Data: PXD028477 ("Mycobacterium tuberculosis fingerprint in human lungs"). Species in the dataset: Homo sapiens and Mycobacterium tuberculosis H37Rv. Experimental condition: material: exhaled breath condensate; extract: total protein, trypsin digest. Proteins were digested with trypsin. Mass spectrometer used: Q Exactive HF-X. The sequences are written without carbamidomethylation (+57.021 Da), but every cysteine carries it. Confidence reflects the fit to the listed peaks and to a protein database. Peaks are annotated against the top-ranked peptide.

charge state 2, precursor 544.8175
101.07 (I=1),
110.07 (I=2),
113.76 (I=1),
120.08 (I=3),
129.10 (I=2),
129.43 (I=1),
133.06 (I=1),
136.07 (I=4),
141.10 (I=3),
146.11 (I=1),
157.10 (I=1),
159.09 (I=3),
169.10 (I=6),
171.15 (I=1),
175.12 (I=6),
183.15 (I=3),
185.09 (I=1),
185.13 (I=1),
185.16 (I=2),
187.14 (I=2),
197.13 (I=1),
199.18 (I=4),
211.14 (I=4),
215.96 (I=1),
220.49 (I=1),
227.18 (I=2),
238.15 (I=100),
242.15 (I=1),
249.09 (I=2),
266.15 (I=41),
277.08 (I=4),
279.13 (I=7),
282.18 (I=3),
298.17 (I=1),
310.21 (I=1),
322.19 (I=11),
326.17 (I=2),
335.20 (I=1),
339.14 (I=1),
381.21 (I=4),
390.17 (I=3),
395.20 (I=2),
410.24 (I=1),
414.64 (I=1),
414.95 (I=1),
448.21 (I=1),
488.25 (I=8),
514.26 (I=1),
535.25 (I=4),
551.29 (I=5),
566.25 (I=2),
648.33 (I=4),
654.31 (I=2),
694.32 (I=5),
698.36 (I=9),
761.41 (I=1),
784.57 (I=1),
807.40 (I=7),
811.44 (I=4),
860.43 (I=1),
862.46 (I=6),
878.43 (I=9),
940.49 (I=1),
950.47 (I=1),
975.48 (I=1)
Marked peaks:
* 862.46 = y8
* 175.12 = y1
* 199.18 = a2
* 648.33 = y6
* 535.25 = y5
* 381.21 = y7 2+
* 227.18 = b2
* 761.41 = y7
* 310.21 = b3-H2O
* 448.21 = y4
Peptide: ILTILSGSER
Confidence in the match: 0.85
PTMs: none
Precursor error: -3.0 ppm
Backbone bonds with an ion: 6 of 9
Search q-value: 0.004
Protein match: Long-chain-fatty-acid--AMP ligase FadD28 (fadD28, P9WQ59)
Observed mass: 1087.620 Da
Order not shown by the fragments: G7-E9